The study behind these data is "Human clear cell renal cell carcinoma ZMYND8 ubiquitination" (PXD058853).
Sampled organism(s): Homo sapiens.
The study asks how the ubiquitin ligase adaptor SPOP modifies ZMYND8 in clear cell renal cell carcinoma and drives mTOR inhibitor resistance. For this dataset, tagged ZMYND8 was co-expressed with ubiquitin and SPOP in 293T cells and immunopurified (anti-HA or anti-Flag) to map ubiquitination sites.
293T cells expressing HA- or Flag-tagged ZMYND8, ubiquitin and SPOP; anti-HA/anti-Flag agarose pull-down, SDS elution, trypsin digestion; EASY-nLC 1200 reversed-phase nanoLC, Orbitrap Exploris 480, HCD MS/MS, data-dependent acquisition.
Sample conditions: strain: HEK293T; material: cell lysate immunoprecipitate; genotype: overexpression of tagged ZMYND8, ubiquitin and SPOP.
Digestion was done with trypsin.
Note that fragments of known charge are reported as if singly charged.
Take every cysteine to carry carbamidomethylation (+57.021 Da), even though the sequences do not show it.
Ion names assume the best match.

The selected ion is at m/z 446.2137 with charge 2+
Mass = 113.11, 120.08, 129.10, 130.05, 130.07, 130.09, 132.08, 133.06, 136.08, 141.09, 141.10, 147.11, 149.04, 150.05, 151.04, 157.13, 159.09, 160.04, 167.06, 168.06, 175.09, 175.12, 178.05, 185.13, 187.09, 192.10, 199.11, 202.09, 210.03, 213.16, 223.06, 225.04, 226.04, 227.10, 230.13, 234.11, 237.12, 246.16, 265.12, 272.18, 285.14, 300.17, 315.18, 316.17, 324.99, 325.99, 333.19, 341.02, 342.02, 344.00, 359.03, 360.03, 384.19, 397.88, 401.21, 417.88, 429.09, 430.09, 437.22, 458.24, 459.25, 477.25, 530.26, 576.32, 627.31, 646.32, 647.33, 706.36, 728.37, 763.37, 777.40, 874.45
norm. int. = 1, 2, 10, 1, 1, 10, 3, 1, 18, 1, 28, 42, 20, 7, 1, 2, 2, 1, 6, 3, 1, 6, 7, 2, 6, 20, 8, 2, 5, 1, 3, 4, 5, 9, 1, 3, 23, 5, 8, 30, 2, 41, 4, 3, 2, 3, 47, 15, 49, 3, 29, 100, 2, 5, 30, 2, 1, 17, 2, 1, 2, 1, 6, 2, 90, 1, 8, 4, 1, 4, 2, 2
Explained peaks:
175.12 → y1
401.21 → y3
530.26 → y4
627.31 → y5
265.12 → b2
384.19 → y3-NH3
237.12 → a2
136.08 → Y immonium
First choice: YTPEPER
Confidence: 0.98
Modified residues: none
Chemical formula: C39H58N10O14
Intensity explained: 23%
Bond coverage: 4 of 6
From protein: ATP-dependent RNA helicase DHX15 (DHX15, O43143)
Protein's organism: Homo sapiens
Cleavage: one end was not made by the enzyme
Stretches of unproven order: Y1-T2, P5-E6